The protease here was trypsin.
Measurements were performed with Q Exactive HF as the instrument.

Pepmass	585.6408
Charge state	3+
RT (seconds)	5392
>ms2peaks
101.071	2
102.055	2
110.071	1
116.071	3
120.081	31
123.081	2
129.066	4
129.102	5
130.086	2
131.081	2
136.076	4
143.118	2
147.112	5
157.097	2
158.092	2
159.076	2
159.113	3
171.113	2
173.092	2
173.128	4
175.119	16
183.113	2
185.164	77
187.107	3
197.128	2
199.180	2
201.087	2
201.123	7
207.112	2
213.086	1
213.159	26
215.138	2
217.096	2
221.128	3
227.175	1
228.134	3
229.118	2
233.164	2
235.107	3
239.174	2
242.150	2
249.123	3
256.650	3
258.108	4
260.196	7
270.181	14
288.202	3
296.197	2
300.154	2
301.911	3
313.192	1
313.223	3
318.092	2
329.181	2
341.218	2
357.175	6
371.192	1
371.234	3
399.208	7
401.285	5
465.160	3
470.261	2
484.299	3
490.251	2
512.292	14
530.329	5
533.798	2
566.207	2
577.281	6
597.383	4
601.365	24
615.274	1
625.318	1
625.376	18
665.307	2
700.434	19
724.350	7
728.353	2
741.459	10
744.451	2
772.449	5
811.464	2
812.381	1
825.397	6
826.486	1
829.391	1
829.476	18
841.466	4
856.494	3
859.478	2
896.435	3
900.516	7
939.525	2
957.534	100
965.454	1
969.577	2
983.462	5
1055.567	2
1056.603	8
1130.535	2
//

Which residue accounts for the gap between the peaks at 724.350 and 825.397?
The distance between the peaks is 101.047, which fits the residue mass of threonine (T), 101.048.

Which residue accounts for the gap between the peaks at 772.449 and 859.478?
The gap amounts to 87.029; the matching residue is serine (S) at residue mass 87.032.

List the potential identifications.
RQNLLFSATFSDDIK
Assignment confidence: confident, 99%
Close rivals: none found

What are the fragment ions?
101.071,Q immonium
120.081,F immonium
129.102,y(1)-18
130.086,y(1)-17
147.112,y(1)
256.650,b(4)^2
260.196,y(2)
313.192,b(5)^2
318.092,int. SDD
341.218,int. NLL
399.208,b(3)
465.160,int. FSDD
484.299,a(4)
490.251,y(4)
512.292,b(4)
577.281,y(5)
597.383,a(5)
625.376,b(5)
724.350,y(6)
744.451,a(6)
772.449,b(6)
825.397,y(7)
841.466,b(7)-18
859.478,b(7)
896.435,y(8)
965.454,y(9)-18
983.462,y(9)
1130.535,y(10)

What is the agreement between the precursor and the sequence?
Calculated m/z: 585.6406; error: +0.4 ppm.

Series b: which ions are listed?
b3, b4, b5, b6 and b7.

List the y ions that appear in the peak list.
y1, y2, y4, y5, y6, y7, y8, y9 and y10.